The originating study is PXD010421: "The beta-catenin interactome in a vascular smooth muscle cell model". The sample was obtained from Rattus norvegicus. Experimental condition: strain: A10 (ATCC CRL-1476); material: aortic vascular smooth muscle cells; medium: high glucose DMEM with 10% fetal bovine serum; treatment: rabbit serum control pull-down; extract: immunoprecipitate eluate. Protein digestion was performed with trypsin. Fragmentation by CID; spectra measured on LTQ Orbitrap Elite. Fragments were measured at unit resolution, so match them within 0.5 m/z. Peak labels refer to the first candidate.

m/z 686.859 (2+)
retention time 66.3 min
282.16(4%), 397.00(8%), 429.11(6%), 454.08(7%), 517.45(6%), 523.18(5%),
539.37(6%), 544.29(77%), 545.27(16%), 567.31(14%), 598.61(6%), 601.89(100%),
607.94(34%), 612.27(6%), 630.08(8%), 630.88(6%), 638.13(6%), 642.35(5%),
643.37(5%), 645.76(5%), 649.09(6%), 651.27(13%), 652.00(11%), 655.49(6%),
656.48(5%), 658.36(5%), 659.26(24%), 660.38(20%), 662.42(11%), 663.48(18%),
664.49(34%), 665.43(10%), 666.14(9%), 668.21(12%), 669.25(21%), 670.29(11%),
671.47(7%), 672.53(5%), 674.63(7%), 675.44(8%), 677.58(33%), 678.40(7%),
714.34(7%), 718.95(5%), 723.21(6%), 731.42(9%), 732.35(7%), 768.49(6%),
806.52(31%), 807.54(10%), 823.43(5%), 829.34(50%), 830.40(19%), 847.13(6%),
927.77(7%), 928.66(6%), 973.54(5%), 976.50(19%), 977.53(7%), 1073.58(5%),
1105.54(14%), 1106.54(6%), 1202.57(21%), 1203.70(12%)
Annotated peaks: 544.29 (y5), 659.26 (y6), 806.52 (y7), 976.50 (y9), 1105.54 (y10), 1202.57 (y11), 601.89 (y11++), 454.08 (b4), 567.31 (b5), 714.34 (b6), 829.34 (b7), 642.35 (y6-NH3), 539.37 (a5), 677.58 (parent-H2O++), 545.27 (y5 iso1), 807.54 (y7 iso1), 830.40 (b7 iso1), 977.53 (y9 iso1), 1106.54 (y10 iso1), 1203.70 (y11 iso1)
Proposed peptides: {"(+57.02)-IPEGLFDPSNVK": 0.90}
Modifications: carbamidomethylation on the N-terminus
Chemical formula: C62H97N15O20
Calculated monoisotopic mass: 1371.7034 Da
Bonds covered: 7 of 11
Measured neutral mass: 1371.703 Da